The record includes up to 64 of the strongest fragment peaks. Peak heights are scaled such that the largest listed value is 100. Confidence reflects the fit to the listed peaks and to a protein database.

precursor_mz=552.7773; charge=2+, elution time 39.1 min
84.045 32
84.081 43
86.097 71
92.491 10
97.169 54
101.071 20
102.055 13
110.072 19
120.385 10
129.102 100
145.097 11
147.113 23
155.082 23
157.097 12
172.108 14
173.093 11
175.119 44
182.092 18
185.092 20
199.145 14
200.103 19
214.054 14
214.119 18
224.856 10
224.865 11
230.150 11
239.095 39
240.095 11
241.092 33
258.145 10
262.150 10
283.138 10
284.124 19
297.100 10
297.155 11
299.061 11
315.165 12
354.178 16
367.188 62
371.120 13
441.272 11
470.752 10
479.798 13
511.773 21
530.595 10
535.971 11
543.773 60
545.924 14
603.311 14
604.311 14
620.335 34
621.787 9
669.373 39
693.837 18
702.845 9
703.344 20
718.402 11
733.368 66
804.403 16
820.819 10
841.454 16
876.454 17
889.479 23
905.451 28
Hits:
#1 QATAPM(ox)NLSR | very strong
Elemental formula: C44H77N15O16S | Theoretical neutral mass: 1103.5393 Da | Explained intensity: 42% | Bond coverage: 5 of 9
Peaks accounted for:
84.045,imm. Q-NH3
86.097,imm. L/I
101.071,a1
172.108,a2
175.119,y1
182.092,b2-H2O
200.103,b2
262.150,y2
283.138,b3-H2O
284.124,b3-NH3
297.155,internal NLS-H2O
315.165,internal NLS
354.178,b4-H2O
367.188,y6++
543.773,precursor-H2O++
669.373,y6-CH4SO
733.368,y6
804.403,y7
841.454,y8-CH4SO
905.451,y8

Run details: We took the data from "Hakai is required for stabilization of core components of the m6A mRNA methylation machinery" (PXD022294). Taxon: Drosophila melanogaster. Protein digestion was performed with trypsin. Measured on Q Exactive Plus (HCD).